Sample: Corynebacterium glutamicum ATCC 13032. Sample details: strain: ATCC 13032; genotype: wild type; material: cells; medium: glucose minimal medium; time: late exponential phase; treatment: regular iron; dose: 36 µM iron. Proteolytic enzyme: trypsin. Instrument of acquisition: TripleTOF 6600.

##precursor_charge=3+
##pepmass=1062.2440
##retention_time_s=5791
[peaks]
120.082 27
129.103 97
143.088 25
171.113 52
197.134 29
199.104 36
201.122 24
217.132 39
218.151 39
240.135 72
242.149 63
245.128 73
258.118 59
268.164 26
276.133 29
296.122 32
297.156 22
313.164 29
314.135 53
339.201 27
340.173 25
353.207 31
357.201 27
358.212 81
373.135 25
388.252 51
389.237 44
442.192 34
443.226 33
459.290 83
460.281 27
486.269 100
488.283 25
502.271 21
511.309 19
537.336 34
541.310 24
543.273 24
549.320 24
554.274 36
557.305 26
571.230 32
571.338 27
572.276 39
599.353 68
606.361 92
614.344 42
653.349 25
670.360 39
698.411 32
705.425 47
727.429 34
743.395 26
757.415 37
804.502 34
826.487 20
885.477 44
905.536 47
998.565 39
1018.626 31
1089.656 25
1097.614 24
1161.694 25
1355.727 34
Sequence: AAEKPFLQIVSGNPTDQEVAALTVVFAGLAK
Confidence: probable
Also possible: none found
Mass error: -2.4 ppm; Share of listed intensity explained: 55%; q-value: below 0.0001; Order not shown by the fragments: A1-L7, S11-N13, P14-A20, G28-L29, A30-K31
Annotation: 120.082 (Imm-F) | 129.103 (y1-H2O) | 201.122 (y2-NH3) | 218.151 (y2) | 240.135 (b5-H2O²⁺) | 242.149 (int(VAA)) | 276.133 (int(FAG)) | 296.122 (int(PTD-H2O)) | 314.135 (int(PTD)) | 358.212 (int(PFL)) | 373.135 (int(DQE)) | 388.252 (y4) | 442.192 (int(PTDQ)) | 459.290 (y5) | 486.269 (int(PFLQ)) | 549.320 (b10²⁺) | 571.230 (int(PTDQE)) | 599.353 (int(PFLQI)) | 606.361 (y6) | 705.425 (y7) | 757.415 (b7) | 804.502 (y8) | 885.477 (b8) | 905.536 (y9) | 998.565 (b9) | 1018.626 (y10) | 1089.656 (y11) | 1097.614 (b10) | 1355.727 (b13)